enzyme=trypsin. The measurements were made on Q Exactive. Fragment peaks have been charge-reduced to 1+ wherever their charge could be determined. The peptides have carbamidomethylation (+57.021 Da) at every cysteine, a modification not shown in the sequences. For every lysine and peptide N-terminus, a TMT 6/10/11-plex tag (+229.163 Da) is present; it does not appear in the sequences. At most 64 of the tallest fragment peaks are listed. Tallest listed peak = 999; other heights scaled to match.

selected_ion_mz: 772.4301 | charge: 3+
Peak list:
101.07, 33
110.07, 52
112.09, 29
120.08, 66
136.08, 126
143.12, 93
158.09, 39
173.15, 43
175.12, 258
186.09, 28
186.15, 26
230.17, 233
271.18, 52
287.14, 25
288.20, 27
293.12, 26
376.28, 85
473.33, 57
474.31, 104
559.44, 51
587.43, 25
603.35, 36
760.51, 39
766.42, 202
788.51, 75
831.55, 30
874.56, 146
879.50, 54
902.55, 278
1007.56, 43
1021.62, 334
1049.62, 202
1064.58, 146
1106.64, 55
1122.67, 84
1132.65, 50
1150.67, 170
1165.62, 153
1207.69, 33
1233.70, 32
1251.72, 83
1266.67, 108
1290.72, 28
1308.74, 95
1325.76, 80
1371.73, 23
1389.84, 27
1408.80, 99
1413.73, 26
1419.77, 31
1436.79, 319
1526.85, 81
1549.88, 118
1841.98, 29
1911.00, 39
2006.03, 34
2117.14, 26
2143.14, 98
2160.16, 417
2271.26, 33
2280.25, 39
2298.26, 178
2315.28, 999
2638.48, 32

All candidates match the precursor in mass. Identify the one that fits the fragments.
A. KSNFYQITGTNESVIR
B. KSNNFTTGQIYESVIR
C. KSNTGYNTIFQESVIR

Option B.

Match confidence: 0.99
Marked peaks: imm. Q at 101.07 | imm. R-NH3 at 112.09 | imm. F at 120.08 | imm. Y at 136.08 | y1-NH3 at 158.09 | y1 at 175.12 | int. GQ at 186.09 | whole tag at 230.17 | y2-NH3 at 271.18 | int. TGQ at 287.14 | y2 at 288.20 | int. YE at 293.12 | y4 at 474.31 | a1 at 559.44 | b1 at 587.43 | y5 at 603.35 | a3 at 760.51 | y6 at 766.42 | b3 at 788.51 | a4 at 874.56 | y7 at 879.50 | b4 at 902.55 | y8 at 1007.56 | a5 at 1021.62 | b5 at 1049.62 | y9 at 1064.58 | a6 at 1122.67 | b6-H2O at 1132.65 | b6 at 1150.67 | y10 at 1165.62 | b7-H2O at 1233.70 | b7 at 1251.72 | y11 at 1266.67 | b8-H2O at 1290.72 | b8 at 1308.74 | a9 at 1408.80 | y12 at 1413.73 | b9-NH3 at 1419.77 | b9 at 1436.79 | b10 at 1549.88 | b12 at 1841.98 | b13-H2O at 1911.00 | prec at 2315.28